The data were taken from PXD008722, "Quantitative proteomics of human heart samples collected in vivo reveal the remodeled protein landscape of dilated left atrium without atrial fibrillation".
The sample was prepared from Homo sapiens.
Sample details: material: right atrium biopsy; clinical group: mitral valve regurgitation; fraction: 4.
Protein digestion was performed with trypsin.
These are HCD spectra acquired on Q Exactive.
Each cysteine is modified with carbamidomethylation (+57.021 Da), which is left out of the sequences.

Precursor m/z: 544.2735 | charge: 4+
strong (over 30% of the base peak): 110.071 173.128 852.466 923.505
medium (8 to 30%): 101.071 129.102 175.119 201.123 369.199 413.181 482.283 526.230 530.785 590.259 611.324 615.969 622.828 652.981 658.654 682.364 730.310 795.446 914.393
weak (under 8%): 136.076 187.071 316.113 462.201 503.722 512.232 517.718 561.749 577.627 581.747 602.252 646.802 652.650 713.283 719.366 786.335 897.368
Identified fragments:
173.128  a2
110.071  imm. H
852.466  y8
923.505  y9
658.654  y19+++
682.364  y6
201.123  b2
482.283  y4
175.119  y1
530.785  y10++
622.828  y12++
369.199  y3
611.324  y5
101.071  imm. Q
615.969  y18+++
795.446  y7
577.627  y17+++
187.071  DA internal
Best candidate: SLQDASRGDP[Oxidation]AHAGLAELGHR (confidence 70%); or another sequence or form (confidence 30%)
Neutral mass: 2173.065 Da